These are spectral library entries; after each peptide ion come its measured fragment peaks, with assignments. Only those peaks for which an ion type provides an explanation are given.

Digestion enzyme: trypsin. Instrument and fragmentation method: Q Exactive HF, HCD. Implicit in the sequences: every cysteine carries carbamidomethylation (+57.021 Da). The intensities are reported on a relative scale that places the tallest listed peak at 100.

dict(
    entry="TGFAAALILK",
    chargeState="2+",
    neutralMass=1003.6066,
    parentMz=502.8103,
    productMz=[120.081, 699.480, 628.434, 159.076, 557.398, 846.539, 306.144, 260.195, 373.281, 131.082, 327.203, 369.250, 147.112, 227.174],
    I=[100, 38, 30, 22, 10, 9, 9, 8, 8, 7, 6, 5, 5, 4],
    assignment=["imm(F)", "y7", "y6", "b2", "y5", "y8", "b3", "y2", "y3", "a2", "int. AAAL", "int. AALI", "y1", "int. LI"]
)
Match confidence: 99%

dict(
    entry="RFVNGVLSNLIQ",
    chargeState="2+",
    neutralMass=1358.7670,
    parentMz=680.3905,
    productMz=[147.076, 1100.622, 987.536, 130.050, 1213.706, 260.161, 673.381, 550.814, 1185.716, 786.455, 1072.621, 315.166, 428.245, 485.266, 393.734, 873.495, 297.156, 855.478, 243.134, 542.300, 202.080, 271.139, 645.386],
    I=[100, 71, 55, 53, 53, 38, 34, 34, 24, 22, 19, 16, 15, 13, 13, 12, 5, 5, 4, 4, 4, 3, 3],
    assignment=["y1", "b10", "b9", "y1-17", "b11", "y2", "b6", "b10^2", "a11", "b7", "a10", "int. LSN", "b8-18^2", "b9-18^2", "b7^2", "b8", "int. LSN-18", "b8-18", "y2-17", "b10-17^2", "int. SN", "int. VNG", "a6"]
)
Match confidence: 99%